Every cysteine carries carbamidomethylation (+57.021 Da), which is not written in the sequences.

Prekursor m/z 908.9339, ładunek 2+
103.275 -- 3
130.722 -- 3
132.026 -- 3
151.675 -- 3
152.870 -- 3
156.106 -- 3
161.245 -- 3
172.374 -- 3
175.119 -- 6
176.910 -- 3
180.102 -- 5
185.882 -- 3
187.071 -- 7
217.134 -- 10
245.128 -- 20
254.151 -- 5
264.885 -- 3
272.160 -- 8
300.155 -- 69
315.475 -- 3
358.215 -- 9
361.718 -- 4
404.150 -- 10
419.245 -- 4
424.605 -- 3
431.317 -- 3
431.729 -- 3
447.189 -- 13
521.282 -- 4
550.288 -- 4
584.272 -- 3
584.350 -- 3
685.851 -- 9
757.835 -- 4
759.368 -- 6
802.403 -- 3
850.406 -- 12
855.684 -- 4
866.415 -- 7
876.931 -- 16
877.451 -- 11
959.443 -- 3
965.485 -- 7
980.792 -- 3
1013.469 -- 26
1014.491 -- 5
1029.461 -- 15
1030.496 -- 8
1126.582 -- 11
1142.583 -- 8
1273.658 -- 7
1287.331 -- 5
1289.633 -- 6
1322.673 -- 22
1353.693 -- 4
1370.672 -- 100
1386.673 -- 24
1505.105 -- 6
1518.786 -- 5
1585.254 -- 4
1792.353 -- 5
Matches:
  ADLM[Oxidation]PFLYWNMMLR (99%)
Molecular formula: C84H125N19O20S3
Precursor error: +1.2 ppm
Bonds covered: 8 of 13
Protein: Sulfide:quinone oxidoreductase, mitochondrial (SQOR, Q9Y6N5)
Protein positions: 419-432
Observed mass: 1815.853 Da
Stretches of unproven order: A1-D2, P5-L7, W9-N10, M12-L13
Fragment matches: 175.119 is y1; 187.071 is b2; 217.134 is PF-CO internal; 245.128 is PF internal; 272.160 is a3; 300.155 is b3; 358.215 is PFL internal; 419.245 is y3; 447.189 is b4; 550.288 is y4; 759.368 is y11^2; 850.406 is y6; 876.931 is prec-CH4SO^2; 1013.469 is y7; 1370.672 is y10

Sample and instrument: Origin (species): Homo sapiens. Proteolysis: trypsin. Precursor fragmentation: HCD.